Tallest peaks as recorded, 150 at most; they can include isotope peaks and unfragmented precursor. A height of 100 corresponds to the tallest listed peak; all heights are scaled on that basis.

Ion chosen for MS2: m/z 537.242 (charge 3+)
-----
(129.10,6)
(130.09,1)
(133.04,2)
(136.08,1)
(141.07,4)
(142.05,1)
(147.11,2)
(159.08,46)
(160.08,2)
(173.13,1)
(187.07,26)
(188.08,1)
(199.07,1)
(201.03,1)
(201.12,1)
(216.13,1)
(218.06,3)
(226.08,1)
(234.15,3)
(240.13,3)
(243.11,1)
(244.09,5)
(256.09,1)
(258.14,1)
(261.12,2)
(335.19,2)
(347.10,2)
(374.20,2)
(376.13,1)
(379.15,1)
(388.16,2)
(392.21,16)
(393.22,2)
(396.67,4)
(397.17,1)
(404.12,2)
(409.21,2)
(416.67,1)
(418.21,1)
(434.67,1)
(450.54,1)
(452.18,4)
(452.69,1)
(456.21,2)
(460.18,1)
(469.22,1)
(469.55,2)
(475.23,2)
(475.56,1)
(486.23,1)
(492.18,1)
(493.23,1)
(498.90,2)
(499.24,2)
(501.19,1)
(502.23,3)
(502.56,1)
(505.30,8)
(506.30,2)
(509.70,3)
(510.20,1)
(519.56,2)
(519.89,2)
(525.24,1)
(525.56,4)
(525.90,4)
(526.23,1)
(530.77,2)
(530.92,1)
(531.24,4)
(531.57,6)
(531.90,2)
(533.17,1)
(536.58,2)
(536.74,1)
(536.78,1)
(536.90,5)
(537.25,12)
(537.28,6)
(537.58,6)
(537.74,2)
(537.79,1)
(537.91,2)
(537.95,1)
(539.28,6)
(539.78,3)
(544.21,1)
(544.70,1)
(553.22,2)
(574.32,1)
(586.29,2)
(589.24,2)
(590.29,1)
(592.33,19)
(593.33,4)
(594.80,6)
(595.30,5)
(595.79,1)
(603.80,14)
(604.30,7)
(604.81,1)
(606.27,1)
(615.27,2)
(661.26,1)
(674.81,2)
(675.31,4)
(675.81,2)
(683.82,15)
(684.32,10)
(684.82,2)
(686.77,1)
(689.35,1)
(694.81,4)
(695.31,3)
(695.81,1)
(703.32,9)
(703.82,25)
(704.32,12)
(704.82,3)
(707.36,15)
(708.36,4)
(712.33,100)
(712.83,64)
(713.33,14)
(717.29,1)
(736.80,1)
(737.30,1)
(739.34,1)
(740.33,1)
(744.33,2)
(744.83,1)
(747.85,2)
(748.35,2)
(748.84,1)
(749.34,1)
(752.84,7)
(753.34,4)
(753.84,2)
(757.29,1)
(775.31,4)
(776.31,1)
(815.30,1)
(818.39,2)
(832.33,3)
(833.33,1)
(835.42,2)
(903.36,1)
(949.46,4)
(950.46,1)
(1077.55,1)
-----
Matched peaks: y13^2 (712.33), y13^2 isotope (712.83), a2 (159.08), b2 (187.07), y13-NH3^2 (703.82), y6 (592.33), y4 (392.21), y12^2 (683.82), y7 (707.36), y13^2 2nd isotope (713.33), y11^2 (603.80), y13-NH3^2 isotope (704.32), precursor^3 (537.25), y12^2 isotope (684.32), y13-H2O^2 (703.32), y5 (505.30), y11^2 isotope (604.30), precursor^3 isotope (537.58), y10^2 (539.28), y11-H2O^2 (594.80), y1-H2O (129.10), precursor-NH3^3 (531.57), b3 (244.09), y11-H2O^2 isotope (595.30), y6 isotope (593.33), y9 (949.46), y7 isotope (708.36), b7 (775.31), precursor-H2O^3 (531.24), y12-NH3^2 (675.31), b8^2 (452.18), y2 (234.15), b9^2 (509.70), y10^2 isotope (539.78), internal GC[Carbamidomethyl] (218.06), internal EK-H2O (240.13), y13-NH3^2 2nd isotope (704.82), precursor-NH3^3 isotope (531.90), y14^2 isotope (748.35), precursor^3 2nd isotope (537.91), y14^2 (747.85), y4-H2O (374.20), b7^2 (388.16), y1 (147.11), y3 (335.19), b4 (404.12), y12-NH3^2 isotope (675.81), y8 (835.42), imm(C(cam)) (133.04), y14^3 (498.90), b10^2 (553.22), internal GC[Carbamidomethyl]E (347.10), a2 isotope (160.08), y12^2 2nd isotope (684.82), y12^3 (456.21), y4 isotope (393.22), y8-H2O^2 (409.21), y8-NH3 (818.39), y5 isotope (506.30), y14^3 isotope (499.24), y12-H2O^2 (674.81), y10-NH3^2 (530.77), b5 (533.17), b9-NH3^2 (501.19), y9 isotope (950.46), b9^2 isotope (510.20), a4 (376.13), y11-H2O^2 2nd isotope (595.79), y14^2 2nd isotope (748.84), internal SL-CO (173.13), b10-H2O^2 (544.21), y11^2 2nd isotope (604.81), b2 isotope (188.08), b3-H2O (226.08), b8^2 isotope (452.69), y7-H2O (689.35), internal NQ (243.11), internal EK (258.14), internal SL (201.12), y2-H2O (216.13), b6 (661.26), y6-H2O (574.32), b7 isotope (776.31), y14-NH3^2 (739.34), b8 (903.36), b7-H2O (757.29), y1-NH3 (130.09), y10 (1077.55), b7-H2O^2 (379.15), y8^2 (418.21), internal KNQD (486.23)
Putative peptide: DAGC[Carbamidomethyl]EKNQDSLGTSK
How sure: 99%
Other possibilities: -
PTMs: carbamidomethylation on C4 | Molecular formula: C62H104N20O28S | Monoisotopic mass: 1608.7050 Da | Explained intensity: 84% | Residues the ladder does not order: none

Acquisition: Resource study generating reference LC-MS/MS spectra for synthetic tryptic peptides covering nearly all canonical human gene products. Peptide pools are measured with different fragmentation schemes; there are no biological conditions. Sample details: run type: standard. Precursor fragmentation: HCD. Source: synthetic peptides.